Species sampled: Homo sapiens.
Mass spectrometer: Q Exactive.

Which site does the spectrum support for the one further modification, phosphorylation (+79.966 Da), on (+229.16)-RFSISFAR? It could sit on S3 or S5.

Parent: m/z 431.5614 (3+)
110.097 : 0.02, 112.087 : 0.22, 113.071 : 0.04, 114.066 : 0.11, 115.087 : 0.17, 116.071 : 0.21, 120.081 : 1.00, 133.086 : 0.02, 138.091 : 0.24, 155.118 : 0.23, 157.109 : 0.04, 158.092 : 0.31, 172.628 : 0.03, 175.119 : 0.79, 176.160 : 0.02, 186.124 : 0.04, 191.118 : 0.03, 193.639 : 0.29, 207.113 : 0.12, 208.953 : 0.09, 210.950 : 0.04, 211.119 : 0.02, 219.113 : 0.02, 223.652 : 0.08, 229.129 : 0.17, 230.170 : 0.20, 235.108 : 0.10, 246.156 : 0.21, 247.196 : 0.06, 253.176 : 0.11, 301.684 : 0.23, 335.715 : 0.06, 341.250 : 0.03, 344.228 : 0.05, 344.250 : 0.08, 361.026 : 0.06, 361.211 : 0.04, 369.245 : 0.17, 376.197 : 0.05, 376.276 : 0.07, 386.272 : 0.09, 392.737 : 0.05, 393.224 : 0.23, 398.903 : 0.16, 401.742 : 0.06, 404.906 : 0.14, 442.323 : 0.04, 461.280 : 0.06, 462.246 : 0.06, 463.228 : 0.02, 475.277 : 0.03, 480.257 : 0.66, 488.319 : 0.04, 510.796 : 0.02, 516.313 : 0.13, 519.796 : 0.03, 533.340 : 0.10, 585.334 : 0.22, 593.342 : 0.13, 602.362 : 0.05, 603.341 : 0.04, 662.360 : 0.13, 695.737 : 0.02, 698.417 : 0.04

The modified residue is S3: (+229.16)-RFS(+79.97)ISFAR. With the modification on S3 there is a fit to y4 at 480.257 and y5 at 593.342; with it on S5 there is not.

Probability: 99%
Marked peaks: {"120.081": "immonium F", "175.119": "y1", "480.257": "y4", "158.092": "y1-NH3", "193.639": "b1^2+", "301.684": "b3-H3PO4^2+", "393.224": "y3", "112.087": "immonium R-NH3", "246.156": "y2", "230.170": "tag ion", "229.129": "y2-NH3", "398.903": "p-H3PO4^3+", "662.360": "y6-H3PO4", "593.342": "y5", "516.313": "b2-NH3", "207.113": "int(SF-CO)", "235.108": "int(SF)", "533.340": "b2", "386.272": "b1", "401.742": "b5-H3PO4^2+", "462.246": "y4-H2O", "602.362": "b3-H3PO4", "376.197": "y3-NH3", "157.109": "y1-H2O", "191.118": "int(FA-CO)", "475.277": "b6-H3PO4^2+", "219.113": "int(FA)", "463.228": "y4-NH3", "510.796": "b7-H3PO4^2+"}